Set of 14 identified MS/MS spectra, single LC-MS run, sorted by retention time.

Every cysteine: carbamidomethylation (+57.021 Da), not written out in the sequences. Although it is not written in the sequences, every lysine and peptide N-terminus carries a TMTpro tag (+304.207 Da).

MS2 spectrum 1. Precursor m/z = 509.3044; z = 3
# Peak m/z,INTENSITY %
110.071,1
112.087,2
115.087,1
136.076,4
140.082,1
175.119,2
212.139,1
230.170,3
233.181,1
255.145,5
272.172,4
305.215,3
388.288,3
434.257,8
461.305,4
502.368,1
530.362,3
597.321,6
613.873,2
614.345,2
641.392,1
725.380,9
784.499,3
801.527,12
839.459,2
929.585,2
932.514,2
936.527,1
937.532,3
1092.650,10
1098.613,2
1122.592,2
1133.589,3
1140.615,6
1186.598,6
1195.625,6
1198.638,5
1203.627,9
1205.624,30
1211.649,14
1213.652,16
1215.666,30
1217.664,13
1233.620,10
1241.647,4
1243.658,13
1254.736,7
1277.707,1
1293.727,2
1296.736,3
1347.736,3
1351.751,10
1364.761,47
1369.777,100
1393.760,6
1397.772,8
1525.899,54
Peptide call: EYQPKPR
Probability correct: 90%
Error: +0.3 ppm | Protein's organism: Rattus norvegicus
Ion assignments:
112.087,R-NH3 immonium
136.076,Y immonium
175.119,y1
255.145,y2-NH3
272.172,y2
305.215,cleaved tag
434.257,b1
597.321,b2
725.380,b3
784.499,y4-NH3
801.527,y4
929.585,y5
1092.650,y6
1254.736,b5
1525.899,precursor

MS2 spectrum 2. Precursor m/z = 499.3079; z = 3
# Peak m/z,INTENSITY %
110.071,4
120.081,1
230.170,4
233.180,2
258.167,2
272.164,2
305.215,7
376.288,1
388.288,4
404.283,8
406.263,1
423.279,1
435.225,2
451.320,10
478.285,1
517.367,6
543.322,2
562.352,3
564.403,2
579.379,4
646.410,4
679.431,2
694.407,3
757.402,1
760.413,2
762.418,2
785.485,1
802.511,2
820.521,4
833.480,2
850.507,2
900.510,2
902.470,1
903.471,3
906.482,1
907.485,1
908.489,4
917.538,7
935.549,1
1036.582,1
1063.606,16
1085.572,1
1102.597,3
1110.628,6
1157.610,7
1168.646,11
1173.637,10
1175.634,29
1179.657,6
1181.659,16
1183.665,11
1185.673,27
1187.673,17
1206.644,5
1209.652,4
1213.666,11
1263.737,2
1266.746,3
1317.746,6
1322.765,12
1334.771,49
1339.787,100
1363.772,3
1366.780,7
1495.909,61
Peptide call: VLERDQK
Probability correct: 90%
Error: +0.2 ppm
Ion assignments:
305.215,cleaved tag
376.288,a1
404.283,b1
451.320,y1
517.367,b2
562.352,y2-NH3
579.379,y2
646.410,b3
694.407,y3
785.485,b4-NH3
802.511,b4
833.480,y4-NH3
850.507,y4
900.510,b5-NH3
917.538,b5
1495.909,precursor

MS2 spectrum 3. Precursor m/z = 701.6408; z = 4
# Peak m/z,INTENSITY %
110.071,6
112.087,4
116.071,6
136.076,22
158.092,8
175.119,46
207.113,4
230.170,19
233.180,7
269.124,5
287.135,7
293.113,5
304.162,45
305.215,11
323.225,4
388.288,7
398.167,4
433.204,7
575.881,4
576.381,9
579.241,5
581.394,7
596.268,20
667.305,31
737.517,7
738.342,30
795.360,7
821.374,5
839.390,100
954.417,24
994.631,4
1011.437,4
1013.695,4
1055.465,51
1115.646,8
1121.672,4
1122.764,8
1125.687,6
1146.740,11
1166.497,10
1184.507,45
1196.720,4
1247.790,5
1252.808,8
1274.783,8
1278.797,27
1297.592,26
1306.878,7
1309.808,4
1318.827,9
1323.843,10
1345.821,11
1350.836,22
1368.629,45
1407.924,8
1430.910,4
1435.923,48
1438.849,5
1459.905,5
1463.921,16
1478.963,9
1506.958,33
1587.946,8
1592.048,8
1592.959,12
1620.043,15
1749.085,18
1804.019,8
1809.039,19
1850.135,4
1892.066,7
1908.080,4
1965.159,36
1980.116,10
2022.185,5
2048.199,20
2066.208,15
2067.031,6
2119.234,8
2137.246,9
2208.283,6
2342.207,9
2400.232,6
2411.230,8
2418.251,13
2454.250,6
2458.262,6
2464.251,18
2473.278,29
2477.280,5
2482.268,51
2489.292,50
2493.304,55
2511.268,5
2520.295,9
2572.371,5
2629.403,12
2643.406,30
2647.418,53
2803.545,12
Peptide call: KKHEAIETDTAAYEER
Probability correct: 99%
Error: +0.3 ppm
Ion assignments:
110.071,H immonium
112.087,R-NH3 immonium
136.076,Y immonium
158.092,y1-NH3
175.119,y1
287.135,y2-NH3
293.113,int YE
304.162,y2
305.215,cleaved tag
433.204,y3
579.241,y4-NH3
596.268,y4
667.305,y5
737.517,b1
738.342,y6
821.374,y7-H2O
839.390,y7
954.417,y8
1055.465,y9
1166.497,y10-H2O
1184.507,y10
1297.592,y11
1306.878,b3
1368.629,y12
1407.924,a4
1435.923,b4
1478.963,a5
1506.958,b5
1592.048,a6
1620.043,b6
1749.085,b7
1850.135,b8
1965.159,b9
2048.199,b10-H2O
2066.208,b10
2067.031,y15
2119.234,b11-H2O
2137.246,b11
2208.283,b12
2803.545,precursor

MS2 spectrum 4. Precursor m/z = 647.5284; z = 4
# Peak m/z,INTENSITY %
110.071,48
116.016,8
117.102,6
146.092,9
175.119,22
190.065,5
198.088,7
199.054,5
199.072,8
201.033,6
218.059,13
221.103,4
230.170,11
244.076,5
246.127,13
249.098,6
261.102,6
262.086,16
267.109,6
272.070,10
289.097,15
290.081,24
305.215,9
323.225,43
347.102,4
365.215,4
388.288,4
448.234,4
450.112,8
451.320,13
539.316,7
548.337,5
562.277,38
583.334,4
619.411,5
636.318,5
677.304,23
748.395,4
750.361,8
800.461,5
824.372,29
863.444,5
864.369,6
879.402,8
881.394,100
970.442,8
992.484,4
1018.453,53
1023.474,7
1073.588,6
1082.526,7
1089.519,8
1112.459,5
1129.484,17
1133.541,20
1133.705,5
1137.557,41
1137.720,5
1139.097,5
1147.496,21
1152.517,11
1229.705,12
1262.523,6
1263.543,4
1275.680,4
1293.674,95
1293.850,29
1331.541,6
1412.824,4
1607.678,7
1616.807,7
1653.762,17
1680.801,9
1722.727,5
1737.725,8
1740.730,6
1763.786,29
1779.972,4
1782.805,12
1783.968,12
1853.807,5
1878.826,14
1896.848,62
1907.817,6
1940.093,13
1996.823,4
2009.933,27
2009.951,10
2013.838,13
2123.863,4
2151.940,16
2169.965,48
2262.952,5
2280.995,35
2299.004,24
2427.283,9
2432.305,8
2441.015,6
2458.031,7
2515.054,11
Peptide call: AGCECLNESDEHGFDNCLR
Probability correct: 99%
Error: -0.5 ppm | Protein's organism: Rattus norvegicus
Ion assignments:
110.071,H immonium
175.119,y1
305.215,cleaved tag
347.102,int GCE
448.234,y3
450.112,int CEC
562.277,y4
677.304,y5
824.372,y6
864.369,b5-H2O
881.394,y7
1018.453,y8
1129.484,y9-H2O
1147.496,y9
1262.523,y10
1331.541,y11-H2O

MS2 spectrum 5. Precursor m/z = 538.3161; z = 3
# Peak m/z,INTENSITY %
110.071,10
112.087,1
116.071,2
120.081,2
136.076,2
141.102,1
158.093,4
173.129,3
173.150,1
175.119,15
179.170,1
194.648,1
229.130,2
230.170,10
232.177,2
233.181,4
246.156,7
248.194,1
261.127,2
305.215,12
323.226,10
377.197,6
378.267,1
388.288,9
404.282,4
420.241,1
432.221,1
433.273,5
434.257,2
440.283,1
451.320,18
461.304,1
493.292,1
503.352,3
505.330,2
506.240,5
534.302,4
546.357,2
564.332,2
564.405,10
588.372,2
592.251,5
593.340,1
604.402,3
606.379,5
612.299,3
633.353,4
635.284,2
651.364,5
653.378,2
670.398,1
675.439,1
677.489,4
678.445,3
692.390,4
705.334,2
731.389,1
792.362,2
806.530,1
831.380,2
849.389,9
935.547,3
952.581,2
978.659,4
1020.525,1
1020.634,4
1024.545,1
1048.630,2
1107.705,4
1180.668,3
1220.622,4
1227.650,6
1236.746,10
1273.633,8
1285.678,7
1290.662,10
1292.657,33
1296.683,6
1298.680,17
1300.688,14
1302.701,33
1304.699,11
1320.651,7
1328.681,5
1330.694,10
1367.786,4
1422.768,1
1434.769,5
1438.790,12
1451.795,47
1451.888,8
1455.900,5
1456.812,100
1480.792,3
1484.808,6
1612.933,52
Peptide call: QLKEEMAR
Probability correct: 90%
Error: +0.1 ppm
Ion assignments:
112.087,R-NH3 immonium
158.093,y1-NH3
175.119,y1
229.130,y2-NH3
246.156,y2
305.215,cleaved tag
377.197,y3
433.273,b1
506.240,y4
546.357,b2
635.284,y5
978.659,b3
1107.705,b4
1180.668,y7
1236.746,b5
1367.786,b6
1612.933,precursor

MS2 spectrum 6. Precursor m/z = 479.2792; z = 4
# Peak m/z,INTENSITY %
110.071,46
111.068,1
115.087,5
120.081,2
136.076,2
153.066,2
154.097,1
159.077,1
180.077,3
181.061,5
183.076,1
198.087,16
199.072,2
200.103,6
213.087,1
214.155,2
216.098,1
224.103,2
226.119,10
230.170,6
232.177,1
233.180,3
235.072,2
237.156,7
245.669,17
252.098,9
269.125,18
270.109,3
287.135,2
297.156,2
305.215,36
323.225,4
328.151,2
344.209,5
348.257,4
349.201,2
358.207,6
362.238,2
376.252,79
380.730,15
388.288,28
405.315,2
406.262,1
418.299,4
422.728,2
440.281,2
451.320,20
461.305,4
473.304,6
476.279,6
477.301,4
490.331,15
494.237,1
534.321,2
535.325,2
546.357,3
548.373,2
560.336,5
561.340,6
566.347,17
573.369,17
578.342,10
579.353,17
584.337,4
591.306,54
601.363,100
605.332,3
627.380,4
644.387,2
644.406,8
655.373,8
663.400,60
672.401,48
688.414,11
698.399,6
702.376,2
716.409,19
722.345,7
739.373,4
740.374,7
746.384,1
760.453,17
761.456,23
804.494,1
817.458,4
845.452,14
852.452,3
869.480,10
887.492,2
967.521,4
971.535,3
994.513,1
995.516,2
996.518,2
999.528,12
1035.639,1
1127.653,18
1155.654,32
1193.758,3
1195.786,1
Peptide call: GNDMKPPDK
Probability correct: 99%
Error: +0.8 ppm | Protein's organism: Rattus norvegicus
Ion assignments:
305.215,cleaved tag
362.238,b1
380.730,y4++
451.320,y1
476.279,b2
566.347,y2
591.306,b3
663.400,y3
722.345,b4
760.453,y4

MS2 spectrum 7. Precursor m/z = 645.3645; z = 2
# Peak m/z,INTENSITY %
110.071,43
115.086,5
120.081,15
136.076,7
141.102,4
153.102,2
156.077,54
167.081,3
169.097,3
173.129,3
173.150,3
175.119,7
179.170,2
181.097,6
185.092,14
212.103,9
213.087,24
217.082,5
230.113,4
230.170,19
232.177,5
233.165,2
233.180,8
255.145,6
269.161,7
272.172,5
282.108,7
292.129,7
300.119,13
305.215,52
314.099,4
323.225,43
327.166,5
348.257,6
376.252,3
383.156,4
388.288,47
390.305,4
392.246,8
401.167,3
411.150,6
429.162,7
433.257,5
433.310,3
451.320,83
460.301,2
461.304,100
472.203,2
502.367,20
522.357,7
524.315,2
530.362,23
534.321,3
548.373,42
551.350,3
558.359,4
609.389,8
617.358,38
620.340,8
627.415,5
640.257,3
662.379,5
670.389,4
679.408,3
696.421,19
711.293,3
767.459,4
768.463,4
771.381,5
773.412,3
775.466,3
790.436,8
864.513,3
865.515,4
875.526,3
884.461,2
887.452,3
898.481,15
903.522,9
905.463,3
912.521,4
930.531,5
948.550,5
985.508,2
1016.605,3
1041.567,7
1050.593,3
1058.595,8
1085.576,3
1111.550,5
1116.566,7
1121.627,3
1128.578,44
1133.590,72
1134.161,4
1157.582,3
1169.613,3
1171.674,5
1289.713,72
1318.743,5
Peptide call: SPMPSTLPR
Probability correct: 90%
Error: +0.8 ppm
Ion assignments:
175.119,y1
255.145,y2-NH3
272.172,y2
305.215,cleaved tag
392.246,b1
461.304,a2
620.340,b3
670.389,y6
898.481,y8
905.463,b6
1289.713,precursor

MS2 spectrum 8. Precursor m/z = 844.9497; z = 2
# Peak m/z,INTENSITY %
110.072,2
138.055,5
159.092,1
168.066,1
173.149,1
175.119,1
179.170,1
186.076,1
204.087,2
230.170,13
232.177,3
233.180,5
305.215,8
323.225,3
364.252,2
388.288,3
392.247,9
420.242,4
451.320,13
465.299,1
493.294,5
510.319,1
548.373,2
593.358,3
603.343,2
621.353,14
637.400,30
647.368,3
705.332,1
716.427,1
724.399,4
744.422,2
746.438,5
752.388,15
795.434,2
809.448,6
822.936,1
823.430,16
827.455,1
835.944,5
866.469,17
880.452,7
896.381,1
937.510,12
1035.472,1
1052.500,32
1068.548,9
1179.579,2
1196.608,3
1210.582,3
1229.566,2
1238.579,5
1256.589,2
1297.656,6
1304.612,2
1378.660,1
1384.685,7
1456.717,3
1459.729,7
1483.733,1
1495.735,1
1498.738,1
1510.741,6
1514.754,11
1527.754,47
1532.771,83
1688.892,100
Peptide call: STQMAGGDWK
Probability correct: 99%
Error: -0.0 ppm | Protein's organism: Rattus norvegicus
Ion assignments:
159.092,W immonium
305.215,cleaved tag
364.252,a1
392.247,b1
451.320,y1
465.299,a2
493.294,b2
593.358,a3
603.343,b3-H2O
621.353,b3
637.400,y2
724.399,a4
752.388,b4
795.434,a5
809.448,y4
823.430,b5
835.944,precursor-H2O++
866.469,y5
880.452,b6
937.510,y6
1035.472,b8-NH3
1052.500,b8
1068.548,y7
1179.579,y8-NH3
1196.608,y8
1210.582,a9
1238.579,b9
1297.656,y9
1688.892,precursor

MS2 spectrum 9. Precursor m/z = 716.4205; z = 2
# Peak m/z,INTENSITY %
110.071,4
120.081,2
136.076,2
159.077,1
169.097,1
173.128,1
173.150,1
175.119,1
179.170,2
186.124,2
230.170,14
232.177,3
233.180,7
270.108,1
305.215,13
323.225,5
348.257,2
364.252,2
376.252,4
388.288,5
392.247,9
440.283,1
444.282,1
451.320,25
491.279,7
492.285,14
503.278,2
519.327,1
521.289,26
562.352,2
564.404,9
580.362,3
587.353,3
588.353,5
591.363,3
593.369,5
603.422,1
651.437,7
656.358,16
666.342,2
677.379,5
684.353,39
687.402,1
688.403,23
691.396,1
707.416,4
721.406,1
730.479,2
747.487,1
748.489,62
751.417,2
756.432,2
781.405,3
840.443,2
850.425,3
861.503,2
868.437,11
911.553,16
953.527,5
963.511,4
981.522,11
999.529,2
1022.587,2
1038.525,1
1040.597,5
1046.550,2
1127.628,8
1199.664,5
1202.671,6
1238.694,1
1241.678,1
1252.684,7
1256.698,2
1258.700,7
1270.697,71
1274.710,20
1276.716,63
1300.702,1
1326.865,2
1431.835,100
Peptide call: SEYPSLK
Probability correct: 99%
Error: -0.1 ppm | Protein's organism: Rattus norvegicus
Ion assignments:
136.076,Y immonium
305.215,cleaved tag
364.252,a1
392.247,b1
451.320,y1
503.278,b2-H2O
521.289,b2
564.404,y2
651.437,y3
656.358,a3
666.342,b3-H2O
684.353,b3
707.416,precursor-H2O++
730.479,y4-H2O
748.489,y4
781.405,b4
840.443,a5
850.425,b5-H2O
868.437,b5
911.553,y5
953.527,a6
963.511,b6-H2O
981.522,b6
1022.587,y6-H2O
1040.597,y6
1431.835,precursor

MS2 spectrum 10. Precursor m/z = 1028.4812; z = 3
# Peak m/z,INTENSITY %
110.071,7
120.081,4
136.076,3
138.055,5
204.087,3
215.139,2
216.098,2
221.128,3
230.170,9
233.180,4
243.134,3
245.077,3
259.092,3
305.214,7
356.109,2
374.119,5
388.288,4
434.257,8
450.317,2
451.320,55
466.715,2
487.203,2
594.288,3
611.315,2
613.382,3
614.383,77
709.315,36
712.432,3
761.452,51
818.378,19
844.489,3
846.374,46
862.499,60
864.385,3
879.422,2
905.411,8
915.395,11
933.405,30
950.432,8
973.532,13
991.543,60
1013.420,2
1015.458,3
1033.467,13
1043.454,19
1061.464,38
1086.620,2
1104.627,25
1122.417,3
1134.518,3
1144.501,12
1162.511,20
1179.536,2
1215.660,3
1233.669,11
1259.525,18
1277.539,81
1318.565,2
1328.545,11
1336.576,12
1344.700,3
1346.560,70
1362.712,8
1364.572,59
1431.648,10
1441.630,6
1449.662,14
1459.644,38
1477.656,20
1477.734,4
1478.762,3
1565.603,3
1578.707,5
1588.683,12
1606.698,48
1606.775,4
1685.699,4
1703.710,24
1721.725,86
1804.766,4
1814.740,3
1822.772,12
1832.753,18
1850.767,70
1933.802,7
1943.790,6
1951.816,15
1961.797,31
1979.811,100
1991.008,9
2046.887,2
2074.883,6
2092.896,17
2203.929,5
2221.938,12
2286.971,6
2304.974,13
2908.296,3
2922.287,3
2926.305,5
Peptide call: ECDHSQTDSLEDEEIETFYK
Probability correct: 99%
Error: +0.2 ppm | Protein's organism: Rattus norvegicus
Ion assignments:
110.071,H immonium
120.081,F immonium
136.076,Y immonium
215.139,int LE-CO
216.098,int SQ
243.134,int LE
245.077,int ED
259.092,int EE
305.214,cleaved tag
356.109,int EDE-H2O
374.119,int EDE
434.257,b1
451.320,y1
487.203,int LEDE
594.288,b2
614.383,y2
709.315,b3
761.452,y3
818.378,a4
844.489,y4-H2O
846.374,b4
862.499,y4
905.411,a5
915.395,b5-H2O
933.405,b5
973.532,y5-H2O
991.543,y5
1033.467,a6
1043.454,b6-H2O
1061.464,b6
1086.620,y6-H2O
1104.627,y6
1134.518,a7
1144.501,b7-H2O
1162.511,b7
1215.660,y7-H2O
1233.669,y7
1259.525,b8-H2O
1277.539,b8
1336.576,a9
1344.700,y8-H2O
1346.560,b9-H2O
1362.712,y8
1364.572,b9
1449.662,a10
1459.644,b10-H2O
1477.656,b10
1477.734,y9
1578.707,a11
1588.683,b11-H2O
1606.698,b11
1606.775,y10
1703.710,b12-H2O
1721.725,b12
1822.772,a13
1832.753,b13-H2O
1850.767,b13
1951.816,a14
1961.797,b14-H2O
1979.811,b14
2074.883,b15-H2O
2092.896,b15
2203.929,b16-H2O
2221.938,b16
2304.974,b17-H2O

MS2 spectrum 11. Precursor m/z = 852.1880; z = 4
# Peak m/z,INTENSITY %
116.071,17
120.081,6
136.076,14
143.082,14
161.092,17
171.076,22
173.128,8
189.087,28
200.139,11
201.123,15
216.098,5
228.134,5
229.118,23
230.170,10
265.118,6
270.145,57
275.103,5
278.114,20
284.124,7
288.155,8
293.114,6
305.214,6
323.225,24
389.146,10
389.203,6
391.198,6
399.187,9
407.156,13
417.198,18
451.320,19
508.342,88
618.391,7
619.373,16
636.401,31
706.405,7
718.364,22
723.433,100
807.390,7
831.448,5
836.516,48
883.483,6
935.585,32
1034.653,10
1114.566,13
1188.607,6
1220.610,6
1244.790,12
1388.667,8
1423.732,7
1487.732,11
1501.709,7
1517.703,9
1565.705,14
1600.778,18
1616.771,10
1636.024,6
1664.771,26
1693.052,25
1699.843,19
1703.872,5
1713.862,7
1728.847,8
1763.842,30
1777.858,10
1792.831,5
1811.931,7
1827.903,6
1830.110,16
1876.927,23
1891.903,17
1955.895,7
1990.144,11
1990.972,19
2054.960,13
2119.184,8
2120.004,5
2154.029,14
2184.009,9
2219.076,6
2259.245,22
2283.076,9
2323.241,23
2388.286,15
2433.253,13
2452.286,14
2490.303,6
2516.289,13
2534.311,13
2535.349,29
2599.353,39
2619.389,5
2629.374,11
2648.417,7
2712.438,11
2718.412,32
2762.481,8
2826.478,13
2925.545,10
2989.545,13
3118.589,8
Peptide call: STVEYNIFEGM(ox)ECHGSPLVVISQGK
Probability correct: 90%
Error: -0.4 ppm | Protein's organism: Rattus norvegicus
Ion assignments:
120.081,F immonium
136.076,Y immonium
305.214,cleaved tag
389.146,int EYN-H2O
391.198,int YNI
407.156,int EYN
451.320,y1
508.342,y2
618.391,y3-H2O
619.373,y3-NH3
636.401,y3
706.405,y4-NH3
723.433,y4
836.516,y5
935.585,y6
1034.653,y7
1244.790,y9

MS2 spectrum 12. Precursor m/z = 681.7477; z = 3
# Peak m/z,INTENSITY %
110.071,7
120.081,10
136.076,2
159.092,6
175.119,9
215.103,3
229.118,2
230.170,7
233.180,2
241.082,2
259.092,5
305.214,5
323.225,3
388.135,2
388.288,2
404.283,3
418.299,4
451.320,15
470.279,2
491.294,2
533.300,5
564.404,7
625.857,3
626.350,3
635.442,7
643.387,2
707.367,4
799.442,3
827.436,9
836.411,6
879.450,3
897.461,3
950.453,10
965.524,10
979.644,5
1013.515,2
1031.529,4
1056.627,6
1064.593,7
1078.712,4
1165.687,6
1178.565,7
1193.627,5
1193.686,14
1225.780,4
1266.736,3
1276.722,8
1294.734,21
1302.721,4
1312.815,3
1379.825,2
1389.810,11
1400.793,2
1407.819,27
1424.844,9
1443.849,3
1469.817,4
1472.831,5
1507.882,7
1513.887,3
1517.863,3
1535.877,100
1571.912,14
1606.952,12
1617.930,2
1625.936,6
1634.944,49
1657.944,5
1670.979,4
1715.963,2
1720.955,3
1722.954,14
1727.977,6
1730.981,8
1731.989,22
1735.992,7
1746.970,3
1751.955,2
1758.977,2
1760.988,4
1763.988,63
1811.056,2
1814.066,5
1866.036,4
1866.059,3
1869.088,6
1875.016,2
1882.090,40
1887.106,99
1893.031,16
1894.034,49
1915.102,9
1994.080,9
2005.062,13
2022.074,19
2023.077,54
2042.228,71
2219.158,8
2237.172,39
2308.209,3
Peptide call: LKEVFSMAGVVVR
Probability correct: 90%
Error: +0.3 ppm | Protein's organism: Rattus norvegicus
Ion assignments:
120.081,F immonium
175.119,y1
305.214,cleaved tag
418.299,b1
965.524,y9
979.644,b3
1064.593,y10
1078.712,b4
1193.627,y11
1225.780,b5
1312.815,b6
1443.849,b7
1571.912,b9
1625.936,y12
1670.979,b10

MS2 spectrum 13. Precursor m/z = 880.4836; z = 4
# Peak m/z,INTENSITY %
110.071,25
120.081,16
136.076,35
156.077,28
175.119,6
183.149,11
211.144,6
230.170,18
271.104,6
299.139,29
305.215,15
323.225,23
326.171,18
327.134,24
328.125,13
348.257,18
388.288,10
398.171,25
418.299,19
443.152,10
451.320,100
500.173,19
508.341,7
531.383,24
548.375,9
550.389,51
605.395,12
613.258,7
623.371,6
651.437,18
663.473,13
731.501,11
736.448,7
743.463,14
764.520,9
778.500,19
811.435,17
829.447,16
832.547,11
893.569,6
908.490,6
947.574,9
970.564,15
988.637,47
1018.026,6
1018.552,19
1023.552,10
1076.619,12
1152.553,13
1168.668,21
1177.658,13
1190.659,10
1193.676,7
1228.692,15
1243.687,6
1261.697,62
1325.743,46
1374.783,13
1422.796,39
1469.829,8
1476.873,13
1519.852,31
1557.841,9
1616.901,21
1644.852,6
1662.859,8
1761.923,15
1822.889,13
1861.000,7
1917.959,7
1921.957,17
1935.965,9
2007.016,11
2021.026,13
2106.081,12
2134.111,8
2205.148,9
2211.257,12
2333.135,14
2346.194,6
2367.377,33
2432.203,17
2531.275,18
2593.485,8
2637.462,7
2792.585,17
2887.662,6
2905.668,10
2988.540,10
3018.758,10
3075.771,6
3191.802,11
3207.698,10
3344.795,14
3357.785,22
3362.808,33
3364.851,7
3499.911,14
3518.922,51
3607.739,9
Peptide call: LLPDWKDVEETKPELSLLGDGDH
Probability correct: 99%
Error: -2.1 ppm | Protein's organism: Rattus norvegicus
Ion assignments:
110.071,H immonium
156.077,y1
271.104,y2
305.215,cleaved tag
328.125,y3
418.299,b1
443.152,y4
500.173,y5
531.383,b2
613.258,y6
743.463,b4
1152.553,y11
1476.873,b7
2367.377,b12
2593.485,b14
2988.540,y21
3191.802,b20
3518.922,precursor

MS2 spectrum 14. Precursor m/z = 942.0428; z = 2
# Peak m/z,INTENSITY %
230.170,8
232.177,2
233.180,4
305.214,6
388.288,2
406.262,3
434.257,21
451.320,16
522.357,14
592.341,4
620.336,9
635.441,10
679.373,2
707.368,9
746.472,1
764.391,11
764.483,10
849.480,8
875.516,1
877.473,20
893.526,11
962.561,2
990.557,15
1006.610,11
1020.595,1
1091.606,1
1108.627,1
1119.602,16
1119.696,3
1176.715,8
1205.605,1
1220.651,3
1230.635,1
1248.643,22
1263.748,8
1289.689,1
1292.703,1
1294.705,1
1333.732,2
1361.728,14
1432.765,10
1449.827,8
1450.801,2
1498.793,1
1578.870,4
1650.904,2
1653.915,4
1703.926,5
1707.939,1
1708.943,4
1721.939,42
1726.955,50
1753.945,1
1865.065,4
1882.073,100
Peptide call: EWSGLLEELAK
Probability correct: 99%
Error: +0.7 ppm | Protein's organism: Rattus norvegicus
Ion assignments:
305.214,cleaved tag
406.262,a1
434.257,b1
451.320,y1
522.357,y2
592.341,a2
620.336,b2
635.441,y3
679.373,a3
707.368,b3
746.472,y4-H2O
764.391,b4
764.483,y4
849.480,a5
875.516,y5-H2O
877.473,b5
893.526,y5
962.561,a6
990.557,b6
1006.610,y6
1091.606,a7
1119.602,b7
1119.696,y7
1176.715,y8
1220.651,a8
1230.635,b8-H2O
1248.643,b8
1263.748,y9
1333.732,a9
1361.728,b9
1432.765,b10
1449.827,y10

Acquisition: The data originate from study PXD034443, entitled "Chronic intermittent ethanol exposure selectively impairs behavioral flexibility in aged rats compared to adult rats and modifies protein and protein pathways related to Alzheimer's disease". The sample was obtained from Rattus norvegicus. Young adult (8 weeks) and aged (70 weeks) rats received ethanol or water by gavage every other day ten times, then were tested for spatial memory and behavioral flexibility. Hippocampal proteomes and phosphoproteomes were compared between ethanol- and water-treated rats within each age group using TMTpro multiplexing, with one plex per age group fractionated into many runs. Enzyme used for proteolysis: trypsin. Spectrometer: Q Exactive HF.